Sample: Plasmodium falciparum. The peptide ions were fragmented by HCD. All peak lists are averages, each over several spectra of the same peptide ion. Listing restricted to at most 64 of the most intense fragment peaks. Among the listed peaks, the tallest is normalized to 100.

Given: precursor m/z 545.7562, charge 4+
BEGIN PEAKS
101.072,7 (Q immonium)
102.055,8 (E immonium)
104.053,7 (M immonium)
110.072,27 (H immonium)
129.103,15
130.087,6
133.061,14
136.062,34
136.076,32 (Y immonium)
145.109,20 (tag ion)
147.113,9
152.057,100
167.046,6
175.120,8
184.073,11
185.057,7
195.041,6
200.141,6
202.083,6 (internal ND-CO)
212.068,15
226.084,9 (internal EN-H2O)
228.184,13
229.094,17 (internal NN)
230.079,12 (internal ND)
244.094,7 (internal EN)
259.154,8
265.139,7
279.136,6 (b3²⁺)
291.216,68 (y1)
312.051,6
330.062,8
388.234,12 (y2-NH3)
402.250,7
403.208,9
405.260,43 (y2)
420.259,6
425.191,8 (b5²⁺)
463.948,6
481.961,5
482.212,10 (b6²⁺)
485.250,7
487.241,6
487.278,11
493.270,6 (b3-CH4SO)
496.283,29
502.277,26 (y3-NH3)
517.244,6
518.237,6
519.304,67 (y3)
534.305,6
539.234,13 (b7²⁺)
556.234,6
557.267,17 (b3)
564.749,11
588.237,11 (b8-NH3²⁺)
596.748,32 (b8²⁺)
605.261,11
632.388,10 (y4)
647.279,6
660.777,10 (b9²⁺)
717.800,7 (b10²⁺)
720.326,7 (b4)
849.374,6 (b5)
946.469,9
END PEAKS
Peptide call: [iTRAQ4plex]-M[Oxidation]QHYENNDQNNINNK[iTRAQ4plex] (prob. 0.99)
Elemental formula: C83[13C]6H138N28[15N]2O32S
Theoretical neutral mass: 2178.9956 Da
Matched intensity: 55%
Bonds covered: 12 of 14